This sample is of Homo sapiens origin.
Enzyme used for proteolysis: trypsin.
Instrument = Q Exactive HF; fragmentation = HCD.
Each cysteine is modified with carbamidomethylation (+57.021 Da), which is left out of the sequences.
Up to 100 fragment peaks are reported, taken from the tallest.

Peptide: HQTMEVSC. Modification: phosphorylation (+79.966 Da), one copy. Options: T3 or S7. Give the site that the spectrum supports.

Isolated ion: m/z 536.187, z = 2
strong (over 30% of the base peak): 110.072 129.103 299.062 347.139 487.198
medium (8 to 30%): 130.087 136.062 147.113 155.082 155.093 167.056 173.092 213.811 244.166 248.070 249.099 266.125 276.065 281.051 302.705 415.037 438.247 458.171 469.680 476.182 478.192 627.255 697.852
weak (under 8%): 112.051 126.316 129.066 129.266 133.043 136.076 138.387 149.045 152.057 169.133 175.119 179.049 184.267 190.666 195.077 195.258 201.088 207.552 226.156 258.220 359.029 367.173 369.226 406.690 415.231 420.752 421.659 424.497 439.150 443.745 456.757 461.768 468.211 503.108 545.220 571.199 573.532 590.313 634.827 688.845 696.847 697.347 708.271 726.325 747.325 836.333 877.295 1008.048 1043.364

With the modification on S7 there is a fit to b3 at 367.173, b5 at 627.255 and b6 at 726.325; with it on T3 there is not. S7 carries the modification: HQTMEVS[+79.9663]C.

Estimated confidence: very strong
Assigned peaks: 179.05 [y1], 266.13 [b2], 367.17 [b3], 627.26 [b5], 726.33 [b6], 248.07 [y2-H3PO4], 347.14 [y3-H3PO4], 476.18 [y4-H3PO4], 708.27 [y6-H3PO4], 836.33 [y7-H3PO4], 249.10 [b2-NH3], 487.20 [precursor-H3PO4++], 110.07 [imm H], 133.04 [imm C(cam)]